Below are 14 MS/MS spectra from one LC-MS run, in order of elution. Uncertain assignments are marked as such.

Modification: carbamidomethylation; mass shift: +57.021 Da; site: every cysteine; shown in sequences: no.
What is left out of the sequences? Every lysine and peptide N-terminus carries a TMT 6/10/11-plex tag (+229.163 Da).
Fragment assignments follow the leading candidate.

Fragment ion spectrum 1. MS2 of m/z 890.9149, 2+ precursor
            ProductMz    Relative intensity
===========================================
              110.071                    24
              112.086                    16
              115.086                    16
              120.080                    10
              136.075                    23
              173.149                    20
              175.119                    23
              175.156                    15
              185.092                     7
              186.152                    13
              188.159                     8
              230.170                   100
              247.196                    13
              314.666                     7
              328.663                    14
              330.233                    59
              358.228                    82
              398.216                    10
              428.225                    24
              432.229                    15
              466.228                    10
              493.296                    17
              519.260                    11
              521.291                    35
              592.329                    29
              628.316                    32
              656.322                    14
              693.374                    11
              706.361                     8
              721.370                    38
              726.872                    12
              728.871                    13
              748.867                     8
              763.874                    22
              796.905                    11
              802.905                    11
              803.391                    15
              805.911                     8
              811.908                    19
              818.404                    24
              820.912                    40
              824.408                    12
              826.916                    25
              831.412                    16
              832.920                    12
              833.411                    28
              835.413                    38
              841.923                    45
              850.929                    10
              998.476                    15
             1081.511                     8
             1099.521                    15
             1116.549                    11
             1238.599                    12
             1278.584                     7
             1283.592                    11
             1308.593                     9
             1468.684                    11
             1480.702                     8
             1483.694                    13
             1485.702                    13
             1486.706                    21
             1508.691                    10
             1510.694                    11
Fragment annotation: 175.119 (y1); 358.228 (b1); 521.291 (b2); 592.329 (b3); 721.370 (b4); 835.413 (b5); 998.476 (b6); 1099.521 (b7); 628.316 (b8++); 428.225 (y4-H3PO4); 1081.511 (b7-H2O); 1238.599 (b8-NH3); 330.233 (a1); 493.296 (a2); 693.374 (a4); 841.923 (prec-H3PO4++); 185.092 (int PS); 112.086 (imm R-NH3); 136.075 (imm Y); 230.170 (tag ion)
Best hit: QYAENYTRPSS[+79.9663]R [0.65]; alternatively QYAENYTRPS[+79.9663]SR [0.30]
Protein: Leucine-rich repeat flightless-interacting protein 2 (LRRFIP2, Q9Y608)
Species: Homo sapiens

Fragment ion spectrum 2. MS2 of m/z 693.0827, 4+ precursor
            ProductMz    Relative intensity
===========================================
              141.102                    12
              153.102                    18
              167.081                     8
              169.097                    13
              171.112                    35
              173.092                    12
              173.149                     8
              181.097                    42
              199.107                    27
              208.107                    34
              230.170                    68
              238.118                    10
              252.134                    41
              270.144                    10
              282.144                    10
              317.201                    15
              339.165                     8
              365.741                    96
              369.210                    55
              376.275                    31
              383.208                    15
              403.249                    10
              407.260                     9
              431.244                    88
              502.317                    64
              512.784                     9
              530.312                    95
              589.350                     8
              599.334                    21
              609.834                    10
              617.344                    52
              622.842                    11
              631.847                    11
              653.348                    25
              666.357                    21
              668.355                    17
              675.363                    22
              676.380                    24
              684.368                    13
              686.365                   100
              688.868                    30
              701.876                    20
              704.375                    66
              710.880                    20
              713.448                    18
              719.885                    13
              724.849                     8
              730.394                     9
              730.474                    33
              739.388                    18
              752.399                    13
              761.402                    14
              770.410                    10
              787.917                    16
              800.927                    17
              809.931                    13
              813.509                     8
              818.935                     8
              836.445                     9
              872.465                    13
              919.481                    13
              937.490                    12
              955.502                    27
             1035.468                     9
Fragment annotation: 376.275 (y1); 730.474 (y4); 365.741 (y4++); 317.201 (b1); 431.244 (b2); 530.312 (b3); 617.344 (b4); 704.375 (b5); 872.465 (b7); 713.448 (y4-NH3); 813.509 (y5-H3PO4); 407.260 (y5-H3PO4++); 631.847 (y10-H3PO4++); 675.363 (y11-H3PO4++); 710.880 (y12-H3PO4++); 761.402 (y13-H3PO4++); 809.931 (y14-H3PO4++); 599.334 (b4-H2O); 686.365 (b5-H2O); 955.502 (b8-H3PO4); 1035.468 (b8-H2O); 403.249 (a2); 502.317 (a3); 589.350 (a4); 676.380 (a5); 141.102 (int PA-CO); 169.097 (int PA); 171.112 (int PT-CO); 173.092 (int TA); 181.097 (int PT-H2O); 199.107 (int PT); 252.134 (int PTA-H2O); 270.144 (int PTA); 230.170 (tag ion)
Best hit: SNVSSPAT[+79.9663]PTASSSSSTT[+79.9663]PTRK [0.80]

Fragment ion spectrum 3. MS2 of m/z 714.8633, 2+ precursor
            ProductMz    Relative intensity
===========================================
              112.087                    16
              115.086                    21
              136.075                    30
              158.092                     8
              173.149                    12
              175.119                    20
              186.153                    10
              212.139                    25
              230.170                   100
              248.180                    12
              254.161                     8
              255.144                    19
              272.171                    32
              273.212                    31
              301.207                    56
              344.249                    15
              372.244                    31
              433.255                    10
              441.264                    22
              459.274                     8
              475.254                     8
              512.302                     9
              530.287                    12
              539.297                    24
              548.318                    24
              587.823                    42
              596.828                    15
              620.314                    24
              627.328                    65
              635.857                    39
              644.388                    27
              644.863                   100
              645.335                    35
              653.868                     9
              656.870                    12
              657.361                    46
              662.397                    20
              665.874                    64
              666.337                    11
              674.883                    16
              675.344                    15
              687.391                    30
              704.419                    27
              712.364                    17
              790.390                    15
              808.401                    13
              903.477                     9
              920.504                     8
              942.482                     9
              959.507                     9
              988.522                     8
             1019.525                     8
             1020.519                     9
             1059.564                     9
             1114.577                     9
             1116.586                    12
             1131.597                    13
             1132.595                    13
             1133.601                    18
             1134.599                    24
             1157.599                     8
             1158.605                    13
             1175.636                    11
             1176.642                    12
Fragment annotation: 175.119 (y1); 272.171 (y2); 704.419 (y5); 301.207 (b1); 372.244 (b2); 158.092 (y1-NH3); 254.161 (y2-H2O); 255.144 (y2-NH3); 687.391 (y5-NH3); 959.507 (y8-H3PO4); 441.264 (b3-H3PO4); 512.302 (b4-H3PO4); 627.328 (b5-H3PO4); 790.390 (b6-H3PO4); 903.477 (b7-H3PO4); 530.287 (b8-H3PO4++); 273.212 (a1); 344.249 (a2); 665.874 (prec-H3PO4++); 433.255 (int YLR); 112.087 (imm R-NH3); 136.075 (imm Y); 230.170 (tag ion)
Best hit: AAS[+79.9663]ADYLRPR [0.99]
Modifications: phosphorylation on S3
Calculated monoisotopic mass: 1427.7125 Da
Bond coverage: 5 of 9
Protein: Eukaryotic translation initiation factor 4E transporter (EIF4ENIF1, Q9NRA8)
Species: Homo sapiens

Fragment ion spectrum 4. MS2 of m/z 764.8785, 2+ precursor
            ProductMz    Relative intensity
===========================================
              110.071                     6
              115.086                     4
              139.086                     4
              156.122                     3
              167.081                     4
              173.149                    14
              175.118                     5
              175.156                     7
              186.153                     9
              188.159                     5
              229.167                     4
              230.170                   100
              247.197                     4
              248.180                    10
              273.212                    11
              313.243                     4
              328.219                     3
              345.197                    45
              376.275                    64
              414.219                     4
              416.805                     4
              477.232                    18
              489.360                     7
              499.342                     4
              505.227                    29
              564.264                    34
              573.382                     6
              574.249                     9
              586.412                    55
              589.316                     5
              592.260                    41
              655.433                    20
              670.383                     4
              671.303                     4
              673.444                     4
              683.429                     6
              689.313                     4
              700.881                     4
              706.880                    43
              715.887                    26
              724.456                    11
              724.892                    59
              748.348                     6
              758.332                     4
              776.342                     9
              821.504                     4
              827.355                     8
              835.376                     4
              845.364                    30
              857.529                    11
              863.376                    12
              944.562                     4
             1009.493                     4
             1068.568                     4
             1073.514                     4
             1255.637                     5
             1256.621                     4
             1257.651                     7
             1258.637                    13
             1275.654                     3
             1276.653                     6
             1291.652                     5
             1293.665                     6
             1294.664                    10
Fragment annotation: 376.275 (y1); 489.360 (y2); 586.412 (y3); 345.197 (b1); 505.227 (b2); 592.260 (b3); 689.313 (b4); 776.342 (b5); 655.433 (y4-H3PO4); 328.219 (y4-H3PO4++); 574.249 (b3-H2O); 671.303 (b4-H2O); 758.332 (b5-H2O); 845.364 (b6-H3PO4); 477.232 (a2); 564.264 (a3); 748.348 (a5); 715.887 (prec-H3PO4++); 230.170 (tag ion)
Best hit: DCSPSS[+79.9663]PLK [0.98]
Modifications: phosphorylation on S6
Calculated monoisotopic mass: 1527.7410 Da
Bond coverage: 8 of 8
Protein: DmX-like protein 1 (DMXL1, Q9Y485)
Species: Homo sapiens

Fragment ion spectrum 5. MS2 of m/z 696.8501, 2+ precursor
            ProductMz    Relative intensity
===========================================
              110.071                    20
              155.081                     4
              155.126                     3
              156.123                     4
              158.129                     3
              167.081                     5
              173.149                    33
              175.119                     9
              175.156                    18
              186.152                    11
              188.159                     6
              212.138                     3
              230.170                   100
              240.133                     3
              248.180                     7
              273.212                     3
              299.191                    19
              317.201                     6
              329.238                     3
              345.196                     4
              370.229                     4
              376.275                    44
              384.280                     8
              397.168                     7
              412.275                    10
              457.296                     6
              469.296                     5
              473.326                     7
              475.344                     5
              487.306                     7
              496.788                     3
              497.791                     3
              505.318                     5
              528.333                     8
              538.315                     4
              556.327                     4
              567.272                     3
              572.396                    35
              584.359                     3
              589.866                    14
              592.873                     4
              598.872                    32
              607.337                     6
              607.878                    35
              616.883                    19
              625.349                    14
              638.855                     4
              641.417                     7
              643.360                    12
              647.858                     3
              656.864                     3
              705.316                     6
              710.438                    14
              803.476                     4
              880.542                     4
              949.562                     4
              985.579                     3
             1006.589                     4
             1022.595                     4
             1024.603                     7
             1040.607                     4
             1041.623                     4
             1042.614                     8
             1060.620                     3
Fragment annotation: 376.275 (y1); 475.344 (y2); 572.396 (y3); 397.168 (b1); 567.272 (b3); 641.417 (y4-H3PO4); 412.275 (b2-H3PO4); 469.296 (b3-H3PO4); 556.327 (b4-H3PO4); 647.858 (prec-H3PO4++); 230.170 (tag ion)
Best hit: S[+79.9663]LGSS[+79.9663]PVK [0.95]
Modifications: phosphorylation on S1 and phosphorylation on S5
Calculated monoisotopic mass: 1391.6868 Da
Bond coverage: 5 of 7
Protein: Retroelement silencing factor 1 (RESF1, Q9HCM1)
Species: Homo sapiens

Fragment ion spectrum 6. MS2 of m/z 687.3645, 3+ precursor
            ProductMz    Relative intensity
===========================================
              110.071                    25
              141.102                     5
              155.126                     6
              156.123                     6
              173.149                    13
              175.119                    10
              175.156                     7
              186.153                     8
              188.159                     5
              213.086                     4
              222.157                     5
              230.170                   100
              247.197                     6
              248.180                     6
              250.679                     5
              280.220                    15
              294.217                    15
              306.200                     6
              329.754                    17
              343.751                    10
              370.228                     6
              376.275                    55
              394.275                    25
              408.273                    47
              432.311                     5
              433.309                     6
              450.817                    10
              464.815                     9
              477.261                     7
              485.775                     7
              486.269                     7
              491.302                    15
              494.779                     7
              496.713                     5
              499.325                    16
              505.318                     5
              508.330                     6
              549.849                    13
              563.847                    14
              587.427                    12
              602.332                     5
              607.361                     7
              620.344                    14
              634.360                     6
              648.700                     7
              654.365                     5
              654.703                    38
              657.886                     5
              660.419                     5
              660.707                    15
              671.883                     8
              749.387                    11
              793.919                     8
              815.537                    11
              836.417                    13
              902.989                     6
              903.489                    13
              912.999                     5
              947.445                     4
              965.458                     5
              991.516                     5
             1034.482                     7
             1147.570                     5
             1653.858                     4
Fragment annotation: 376.275 (y1); 491.302 (y2); 620.344 (y3); 749.387 (y4); 836.417 (y5); 965.458 (y6); 587.427 (b1); 294.217 (b1++); 343.751 (b2++); 815.537 (b3); 408.273 (b3++); 464.815 (b4++); 602.332 (y3-H2O); 947.445 (y6-H2O); 1034.482 (y7-H3PO4); 1147.570 (y8-H3PO4); 499.325 (b5-H3PO4++); 563.847 (b6-H3PO4++); 607.361 (b7-H3PO4++); 671.883 (b8-H3PO4++); 793.919 (b10-H3PO4++); 654.703 (prec-H3PO4+++); 230.170 (tag ion)
Best hit: KVELS[+79.9663]ESEEDK [0.99]
Modifications: phosphorylation on S5
Calculated monoisotopic mass: 2059.0695 Da
Bond coverage: 10 of 10
Protein: Serine/arginine repetitive matrix protein 1 (SRRM1, Q8IYB3)
Species: Homo sapiens

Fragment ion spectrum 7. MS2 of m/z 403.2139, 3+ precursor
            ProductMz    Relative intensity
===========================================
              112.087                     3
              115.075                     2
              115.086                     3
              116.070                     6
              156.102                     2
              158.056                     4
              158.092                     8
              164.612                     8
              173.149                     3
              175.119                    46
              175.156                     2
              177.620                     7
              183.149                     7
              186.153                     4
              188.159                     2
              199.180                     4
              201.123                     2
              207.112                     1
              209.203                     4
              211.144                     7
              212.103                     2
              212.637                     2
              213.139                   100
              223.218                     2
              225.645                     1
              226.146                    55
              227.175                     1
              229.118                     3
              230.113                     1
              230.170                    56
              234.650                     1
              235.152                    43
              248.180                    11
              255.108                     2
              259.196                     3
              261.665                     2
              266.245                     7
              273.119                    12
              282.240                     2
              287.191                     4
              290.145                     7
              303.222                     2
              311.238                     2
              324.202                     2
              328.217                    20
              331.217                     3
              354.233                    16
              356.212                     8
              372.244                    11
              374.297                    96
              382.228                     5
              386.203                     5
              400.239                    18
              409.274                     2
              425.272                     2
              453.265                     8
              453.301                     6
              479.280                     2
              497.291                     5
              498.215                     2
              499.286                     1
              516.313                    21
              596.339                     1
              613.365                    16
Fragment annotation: 175.119 (y1); 290.145 (y2); 516.313 (y4); 613.365 (y5); 331.217 (b1); 498.215 (b2); 158.092 (y1-NH3); 273.119 (y2-NH3); 386.203 (y3-NH3); 499.286 (y4-NH3); 596.339 (y5-NH3); 400.239 (b2-H3PO4); 497.291 (b3-H3PO4); 303.222 (a1); 112.087 (imm R-NH3); 230.170 (tag ion)
Best hit: TS[+79.9663]PPLLDR [0.98]
Modifications: phosphorylation on S2
Calculated monoisotopic mass: 1206.6212 Da
Bond coverage: 6 of 7
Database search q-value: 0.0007
Protein: Serine/arginine repetitive matrix protein 2 (SRRM2, Q9UQ35)
Species: Homo sapiens

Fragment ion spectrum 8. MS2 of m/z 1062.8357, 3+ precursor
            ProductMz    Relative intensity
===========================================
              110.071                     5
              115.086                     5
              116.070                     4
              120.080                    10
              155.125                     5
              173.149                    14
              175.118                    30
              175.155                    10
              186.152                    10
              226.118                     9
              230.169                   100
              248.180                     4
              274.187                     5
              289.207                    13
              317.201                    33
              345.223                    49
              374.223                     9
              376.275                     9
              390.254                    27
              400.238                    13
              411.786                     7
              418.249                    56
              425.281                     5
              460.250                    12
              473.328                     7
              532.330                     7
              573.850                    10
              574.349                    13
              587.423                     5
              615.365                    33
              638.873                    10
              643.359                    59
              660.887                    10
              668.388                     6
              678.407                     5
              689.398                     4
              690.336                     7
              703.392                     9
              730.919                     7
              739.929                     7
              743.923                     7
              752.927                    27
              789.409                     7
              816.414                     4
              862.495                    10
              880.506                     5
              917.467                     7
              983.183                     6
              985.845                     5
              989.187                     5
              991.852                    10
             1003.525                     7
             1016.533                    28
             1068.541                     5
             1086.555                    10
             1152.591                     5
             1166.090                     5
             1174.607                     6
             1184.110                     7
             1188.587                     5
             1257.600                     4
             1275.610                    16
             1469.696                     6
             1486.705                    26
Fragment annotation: 175.118 (y1); 274.187 (y2); 345.223 (y3); 460.250 (y4); 690.336 (y6); 789.409 (y7); 917.467 (y8); 1016.533 (y9); 1188.587 (y11); 1275.610 (y12); 1486.705 (y14); 317.201 (b1); 418.249 (b2); 643.359 (b4); 1257.600 (y12-H2O); 400.238 (b2-H2O); 660.887 (b9-H3PO4++); 289.207 (a1); 390.254 (a2); 615.365 (a4); 226.118 (int PQ); 230.169 (tag ion)
Best hit: STPQPPS[+79.9663]GKTT[+79.9663]PNSGDVQVTEDAVR [0.75]; alternatively STPQPPS[+79.9663]GKT[+79.9663]TPNSGDVQVTEDAVR [0.10]
Protein: General transcription factor IIF subunit 1 (GTF2F1, P35269)
Species: Homo sapiens

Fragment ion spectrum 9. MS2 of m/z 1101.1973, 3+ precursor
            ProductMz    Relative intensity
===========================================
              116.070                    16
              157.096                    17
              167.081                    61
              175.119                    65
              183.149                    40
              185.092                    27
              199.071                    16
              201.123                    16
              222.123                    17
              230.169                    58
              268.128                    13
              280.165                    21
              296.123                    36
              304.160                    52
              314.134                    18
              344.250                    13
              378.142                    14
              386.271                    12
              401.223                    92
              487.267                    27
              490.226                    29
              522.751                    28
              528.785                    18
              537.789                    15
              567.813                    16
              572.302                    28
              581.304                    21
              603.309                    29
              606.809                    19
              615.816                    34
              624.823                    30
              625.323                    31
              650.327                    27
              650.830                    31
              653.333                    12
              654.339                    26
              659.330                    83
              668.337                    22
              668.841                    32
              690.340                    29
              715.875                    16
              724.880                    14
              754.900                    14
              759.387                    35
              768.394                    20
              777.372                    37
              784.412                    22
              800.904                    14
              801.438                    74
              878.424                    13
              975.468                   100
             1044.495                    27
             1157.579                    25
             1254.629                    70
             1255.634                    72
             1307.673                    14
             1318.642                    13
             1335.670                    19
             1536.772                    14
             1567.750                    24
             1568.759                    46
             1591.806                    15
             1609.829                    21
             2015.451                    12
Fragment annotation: 175.119 (y1); 304.160 (y2); 490.226 (y4); 603.309 (y5); 690.340 (y6); 777.372 (y7); 878.424 (y8); 975.468 (y9); 386.271 (b1); 801.438 (b5); 401.223 (b5++); 487.267 (b7++); 537.789 (b8++); 581.304 (b9++); 624.823 (b10++); 1335.670 (b11); 668.337 (b11++); 724.880 (b12++); 768.394 (b13++); 1044.495 (y10-H3PO4); 522.751 (y10-H3PO4++); 1157.579 (y11-H3PO4); 1254.629 (y12-H3PO4); 1567.750 (y15-H3PO4); 784.412 (b5-NH3); 528.785 (b8-H2O++); 572.302 (b9-H2O++); 615.816 (b10-H2O++); 1318.642 (b11-NH3); 659.330 (b11-H2O++); 715.875 (b12-H2O++); 759.387 (b13-H2O++); 1307.673 (a11); 157.096 (int PS-CO); 167.081 (int PS-H2O); 185.092 (int PS); 201.123 (int SL); 296.123 (int PSE-H2O); 314.134 (int PSE); 378.142 (int PLS[+79.9663]); 230.169 (tag ion); 625.323 (b10++ isotope); 668.841 (b11++ isotope); 1255.634 (y12-H3PO4 isotope)
Best hit: RNSVDTATSSSLSTPSEPLS[+79.9663]PTSSLGEER [0.90]; alternatively RNSVDTATSSSLSTPSEPLSPT[+79.9663]SSLGEER [0.10]
Modifications: phosphorylation on S20
Calculated monoisotopic mass: 3300.5561 Da
Bond coverage: 17 of 28
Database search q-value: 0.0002
Protein: Glycogen [starch] synthase, muscle (GYS1, P13807)
Species: Homo sapiens

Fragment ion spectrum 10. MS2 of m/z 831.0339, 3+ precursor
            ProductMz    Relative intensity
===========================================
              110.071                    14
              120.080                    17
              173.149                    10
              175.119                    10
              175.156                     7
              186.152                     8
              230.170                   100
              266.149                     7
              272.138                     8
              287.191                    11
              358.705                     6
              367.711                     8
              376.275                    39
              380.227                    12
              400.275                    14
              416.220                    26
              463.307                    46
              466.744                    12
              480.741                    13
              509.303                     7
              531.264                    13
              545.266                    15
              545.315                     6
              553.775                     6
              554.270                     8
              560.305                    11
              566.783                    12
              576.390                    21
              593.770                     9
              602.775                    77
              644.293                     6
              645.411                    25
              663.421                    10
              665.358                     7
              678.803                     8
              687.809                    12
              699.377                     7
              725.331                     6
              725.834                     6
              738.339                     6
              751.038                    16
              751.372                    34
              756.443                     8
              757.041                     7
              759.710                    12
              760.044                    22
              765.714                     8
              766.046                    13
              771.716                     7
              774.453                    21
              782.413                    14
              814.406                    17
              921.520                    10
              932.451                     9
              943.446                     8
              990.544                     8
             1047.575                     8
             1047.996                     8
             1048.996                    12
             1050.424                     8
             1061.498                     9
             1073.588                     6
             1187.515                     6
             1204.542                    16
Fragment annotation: 376.275 (y1); 463.307 (y2); 576.390 (y3); 287.191 (b1); 400.275 (b2); 560.305 (b3); 358.705 (b4++); 416.220 (b5++); 480.741 (b6++); 545.266 (b7++); 1204.542 (b8); 602.775 (b8++); 645.411 (y4-H3PO4); 774.453 (y5-H3PO4); 921.520 (y6-H3PO4); 699.377 (b4-NH3); 814.406 (b5-NH3); 943.446 (b6-NH3); 1187.515 (b8-NH3); 593.770 (b8-H2O++); 644.293 (b9-H3PO4++); 687.809 (b10-H3PO4++); 120.080 (imm F); 230.170 (tag ion)
Best hit: GLCRDEEDT[+79.9663]SFES[+79.9663]LSK [0.75]; alternatively GLCRDEEDTS[+79.9663]FES[+79.9663]LSK [0.25]
Protein: TRAF family member-associated NF-kappa-B activator (TANK, Q92844)
Species: Homo sapiens

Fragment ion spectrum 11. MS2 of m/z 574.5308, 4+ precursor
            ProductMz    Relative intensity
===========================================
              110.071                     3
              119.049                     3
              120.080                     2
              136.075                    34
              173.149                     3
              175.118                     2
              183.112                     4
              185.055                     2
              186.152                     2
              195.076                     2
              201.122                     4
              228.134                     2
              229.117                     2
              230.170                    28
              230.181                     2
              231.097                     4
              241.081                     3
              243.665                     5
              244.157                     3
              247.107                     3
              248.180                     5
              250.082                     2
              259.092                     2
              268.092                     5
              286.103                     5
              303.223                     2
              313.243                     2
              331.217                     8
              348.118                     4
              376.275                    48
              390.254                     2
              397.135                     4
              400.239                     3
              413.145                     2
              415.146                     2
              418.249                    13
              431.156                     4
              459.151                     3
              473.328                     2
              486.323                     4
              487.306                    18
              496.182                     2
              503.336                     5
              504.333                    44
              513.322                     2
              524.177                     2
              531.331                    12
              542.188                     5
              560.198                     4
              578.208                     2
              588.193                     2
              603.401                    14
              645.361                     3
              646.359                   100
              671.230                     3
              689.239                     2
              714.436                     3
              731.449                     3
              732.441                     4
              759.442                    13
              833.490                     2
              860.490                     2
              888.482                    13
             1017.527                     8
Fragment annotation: 376.275 (y1); 504.333 (y2); 603.401 (y3); 732.441 (y4); 833.490 (y5); 331.217 (b1); 418.249 (b2); 531.331 (b3); 646.359 (b4); 759.442 (b5); 888.482 (b6); 1017.527 (b7); 486.323 (y2-H2O); 487.306 (y2-NH3); 244.157 (y2-NH3++); 714.436 (y4-H2O); 400.239 (b2-H2O); 513.322 (b3-H2O); 303.223 (a1); 390.254 (a2); 503.336 (a3); 731.449 (a5); 860.490 (a6); 183.112 (int SL-H2O); 201.122 (int SL); 228.134 (int VQ); 229.117 (int LD); 231.097 (int TE); 241.081 (int EE-H2O); 259.092 (int EE); 136.075 (imm Y); 230.170 (tag ion)
Best hit: TSLDIEEYS[+79.9663]DTEVQK [0.65]; alternatively TSLDIEEY[+79.9663]SDTEVQK [0.30]
Protein: Thiopurine S-methyltransferase (TPMT, P51580)
Species: Homo sapiens

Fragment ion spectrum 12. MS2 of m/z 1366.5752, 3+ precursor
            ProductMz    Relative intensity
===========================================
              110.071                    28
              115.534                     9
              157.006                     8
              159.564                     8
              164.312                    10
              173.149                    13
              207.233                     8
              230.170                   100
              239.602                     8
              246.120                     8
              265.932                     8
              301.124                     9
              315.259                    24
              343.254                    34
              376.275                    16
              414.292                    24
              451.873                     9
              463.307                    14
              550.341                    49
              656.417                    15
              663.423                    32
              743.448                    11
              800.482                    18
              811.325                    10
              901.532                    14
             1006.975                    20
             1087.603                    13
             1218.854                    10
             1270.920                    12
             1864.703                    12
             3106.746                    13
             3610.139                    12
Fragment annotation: 376.275 (y1); 463.307 (y2); 550.341 (y3); 663.423 (y4); 800.482 (y5); 901.532 (y6); 1087.603 (y7); 343.254 (b1); 414.292 (b2); 656.417 (b4); 743.448 (b5); 1006.975 (b16-H3PO4++); 315.259 (a1); 110.071 (imm H); 230.170 (tag ion)
Best hit: IALESEGRPEEQMES[+79.9663]DNCS[+79.9663]GGDDDWTHLSSK [0.85]
Modifications: phosphorylation on S15 and phosphorylation on S19
Calculated monoisotopic mass: 4096.7110 Da
Bond coverage: 11 of 30
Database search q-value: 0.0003
Protein: Sequestosome-1 (SQSTM1, Q13501)
Species: Homo sapiens

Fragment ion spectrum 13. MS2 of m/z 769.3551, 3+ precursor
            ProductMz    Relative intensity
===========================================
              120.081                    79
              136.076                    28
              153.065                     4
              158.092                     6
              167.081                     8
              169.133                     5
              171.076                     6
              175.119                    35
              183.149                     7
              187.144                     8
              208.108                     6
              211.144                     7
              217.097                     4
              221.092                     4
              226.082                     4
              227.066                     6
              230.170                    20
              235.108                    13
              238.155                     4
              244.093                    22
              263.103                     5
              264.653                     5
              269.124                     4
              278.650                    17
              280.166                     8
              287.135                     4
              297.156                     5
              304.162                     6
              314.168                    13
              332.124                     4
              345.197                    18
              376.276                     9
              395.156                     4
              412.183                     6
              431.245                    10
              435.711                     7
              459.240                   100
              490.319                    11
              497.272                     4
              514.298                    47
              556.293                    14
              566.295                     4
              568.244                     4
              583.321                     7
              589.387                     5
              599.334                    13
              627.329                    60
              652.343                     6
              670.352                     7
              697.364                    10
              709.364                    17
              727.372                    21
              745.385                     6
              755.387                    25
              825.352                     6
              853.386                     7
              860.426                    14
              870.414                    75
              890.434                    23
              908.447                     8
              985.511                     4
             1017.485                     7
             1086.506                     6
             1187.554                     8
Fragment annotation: 175.119 (y1); 304.162 (y2); 514.298 (y4); 825.352 (y7); 345.197 (b1); 459.240 (b2); 556.293 (b3); 627.329 (b4); 755.387 (b5); 870.414 (b6); 1017.485 (b7); 158.092 (y1-NH3); 287.135 (y2-NH3); 497.272 (y4-NH3); 583.321 (y5-H3PO4); 670.352 (y6-H3PO4); 727.372 (y7-H3PO4); 890.434 (y8-H3PO4); 853.386 (b6-NH3); 1086.506 (b8-H2O); 1187.554 (b9-H2O); 431.245 (a2); 599.334 (a4); 183.149 (int PL-CO); 211.144 (int PL); 217.097 (int FS-H2O); 221.092 (int YG); 235.108 (int FS); 244.093 (int QD); 263.103 (int DF); 297.156 (int PAQ); 412.183 (int PAQD); 120.081 (imm F); 136.076 (imm Y); 230.170 (tag ion)
Best hit: DNPAQDFSTLYGSS[+79.9663]PLER [0.95]
Modifications: phosphorylation on S14
Calculated monoisotopic mass: 2305.0467 Da
Bond coverage: 11 of 17
Protein: Mediator of RNA polymerase II transcription subunit 1 (MED1, Q15648)
Species: Homo sapiens

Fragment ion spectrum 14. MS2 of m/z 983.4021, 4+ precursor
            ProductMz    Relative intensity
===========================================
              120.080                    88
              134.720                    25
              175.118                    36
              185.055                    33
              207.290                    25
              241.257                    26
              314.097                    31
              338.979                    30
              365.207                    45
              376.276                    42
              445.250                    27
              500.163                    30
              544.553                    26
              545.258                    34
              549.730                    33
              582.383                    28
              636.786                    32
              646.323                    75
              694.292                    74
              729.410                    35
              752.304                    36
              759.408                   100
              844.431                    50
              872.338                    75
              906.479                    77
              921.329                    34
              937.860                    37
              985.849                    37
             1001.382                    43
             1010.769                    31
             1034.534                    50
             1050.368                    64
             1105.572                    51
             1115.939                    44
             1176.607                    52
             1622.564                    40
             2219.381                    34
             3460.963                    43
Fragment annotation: 175.118 (y1); 445.250 (y4); 646.323 (y6); 759.408 (y7); 906.479 (y8); 1034.534 (y9); 1105.572 (y10); 1176.607 (y11); 729.410 (b4); 365.207 (b4++); 844.431 (b5); 694.292 (b10-H3PO4++); 921.329 (b14-H3PO4++); 985.849 (b15-H3PO4++); 1050.368 (b16-H3PO4++); 120.080 (imm F)
Best hit: VREDDEDS[+79.9663]DDDGS[+79.9663]DEEIDESLAAQFLNSGNVR [0.90]
Modifications: phosphorylation on S8 and phosphorylation on S13
Calculated monoisotopic mass: 3929.5840 Da
Bond coverage: 10 of 31
Protein: E3 ubiquitin-protein ligase TRIP12 (TRIP12, Q14669)
Species: Homo sapiens

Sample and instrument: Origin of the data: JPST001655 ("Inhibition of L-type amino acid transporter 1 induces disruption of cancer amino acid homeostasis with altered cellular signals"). Sample from Homo sapiens. Phosphoproteomics of three human biliary tract cancer cell lines treated briefly with the LAT1 inhibitor JPH203 versus untreated controls. Cells were treated for 15 or 30 minutes to find immediate phosphorylation signaling changes. Experimental condition: material: biliary tract cancer cells; strain: KKU-100; time: 15 min; extract: Fe(III)-IMAC phosphopeptide enrichment. enzyme=trypsin. Instrument = Q Exactive.